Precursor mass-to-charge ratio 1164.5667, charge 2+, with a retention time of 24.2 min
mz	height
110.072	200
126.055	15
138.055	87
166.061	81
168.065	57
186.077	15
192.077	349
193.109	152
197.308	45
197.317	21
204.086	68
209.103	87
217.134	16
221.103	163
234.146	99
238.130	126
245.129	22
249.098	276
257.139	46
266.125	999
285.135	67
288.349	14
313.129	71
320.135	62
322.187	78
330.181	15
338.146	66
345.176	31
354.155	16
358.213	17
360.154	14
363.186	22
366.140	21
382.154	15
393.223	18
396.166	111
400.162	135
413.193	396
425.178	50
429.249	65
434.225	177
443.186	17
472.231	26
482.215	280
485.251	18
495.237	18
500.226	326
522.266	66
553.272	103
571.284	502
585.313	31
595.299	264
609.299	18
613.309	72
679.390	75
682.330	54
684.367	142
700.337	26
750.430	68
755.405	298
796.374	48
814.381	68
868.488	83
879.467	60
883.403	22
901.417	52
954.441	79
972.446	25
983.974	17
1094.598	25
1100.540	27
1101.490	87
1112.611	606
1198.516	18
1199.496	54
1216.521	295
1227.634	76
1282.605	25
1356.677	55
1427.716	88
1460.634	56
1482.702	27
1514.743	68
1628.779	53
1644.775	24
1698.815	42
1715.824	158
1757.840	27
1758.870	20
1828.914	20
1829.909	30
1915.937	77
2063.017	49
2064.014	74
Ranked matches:
#1 (cam)-AHFSISNSAEDPFIAIHAESK 0.90
Precursor error: +0.3 ppm
Bond coverage: 18 of 20
Precursor neutral mass: 2327.119 Da
Peaks accounted for:
* 110.072 = H immonium
* 209.103 = internal HA
* 217.134 = internal PF-CO
* 234.146 = y2+
* 238.130 = a2+
* 245.129 = internal PF
* 257.139 = internal HF-CO
* 266.125 = b2+
* 285.135 = internal HF
* 320.135 = internal HAE-H2O
* 322.187 = internal AIH
* 338.146 = internal HAE
* 345.176 = y3-H2O+
* 358.213 = internal PFI
* 360.154 = internal DPF
* 363.186 = y3+
* 393.223 = internal AIHA
* 413.193 = b3+
* 425.178 = internal HAES
* 429.249 = internal PFIA
* 434.225 = y4+
* 472.231 = a4+
* 482.215 = b4-H2O+
* 485.251 = internal HFSI
* 500.226 = b4+
* 553.272 = y5-H2O+
* 571.284 = y5+
* 585.313 = a5+
* 595.299 = b5-H2O+
* 613.309 = b5+
* 679.390 = internal PFIAIH
* 682.330 = b6-H2O+
* 684.367 = y6+
* 700.337 = b6+
* 755.405 = y7+
* 796.374 = b7-H2O+
* 814.381 = b7+
* 868.488 = y8+
* 883.403 = b8-H2O+
* 901.417 = b8+
* 954.441 = b9-H2O+
* 972.446 = b9+
* 1094.598 = y10-H2O+
* 1100.540 = y20++
* 1101.490 = b10+
* 1112.611 = y10+
* 1198.516 = b11-H2O+
* 1199.496 = b11-NH3+
* 1216.521 = b11+
* 1227.634 = y11+
* 1356.677 = y12+
* 1427.716 = y13+
* 1460.634 = b13+
* 1514.743 = y14+
* 1628.779 = y15+
* 1644.775 = b15+
* 1698.815 = y16-NH3+
* 1715.824 = y16+
* 1757.840 = b16+
* 1828.914 = y17+
* 1829.909 = y17+ iso1
* 1915.937 = y18+
* 2063.017 = y19+
* 2064.014 = y19+ iso1

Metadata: The sample was obtained from Homo sapiens. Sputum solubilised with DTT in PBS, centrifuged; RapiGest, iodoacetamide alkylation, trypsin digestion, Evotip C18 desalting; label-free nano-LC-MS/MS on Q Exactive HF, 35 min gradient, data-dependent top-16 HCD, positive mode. Experimental condition: material: sputum. The digest was prepared with trypsin. Recorded on Q Exactive HF.